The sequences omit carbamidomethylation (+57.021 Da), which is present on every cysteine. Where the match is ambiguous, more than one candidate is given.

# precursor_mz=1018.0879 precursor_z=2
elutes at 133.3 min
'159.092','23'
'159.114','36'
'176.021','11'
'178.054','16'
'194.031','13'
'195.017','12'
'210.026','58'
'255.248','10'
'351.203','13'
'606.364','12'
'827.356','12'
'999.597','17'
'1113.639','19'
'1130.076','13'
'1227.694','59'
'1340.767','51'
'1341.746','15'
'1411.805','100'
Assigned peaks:
999.597: y10+
1113.639: y11+ +N
1227.694: y12+ +N
1340.767: y13+ +I
1411.805: y14+ +A
606.364: b7-H2O+
Match: GVPVATVAINNATNAALLAVR
Chance of being right: 0.90
Not ruled out: -
Formula: C89H155N27O27; Monoisotopic mass: 2034.1586 Da; Mass error: +1.3 ppm; Backbone bonds with an ion: 5 of 20; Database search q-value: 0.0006; Observed mass: 2034.161 Da; Order not fixed by the main ion series: G1-V7, A12-R21

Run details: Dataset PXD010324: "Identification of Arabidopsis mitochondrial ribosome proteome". Source organism: Arabidopsis thaliana. Digestion enzyme: trypsin. For these measurements the instrument was Q Exactive.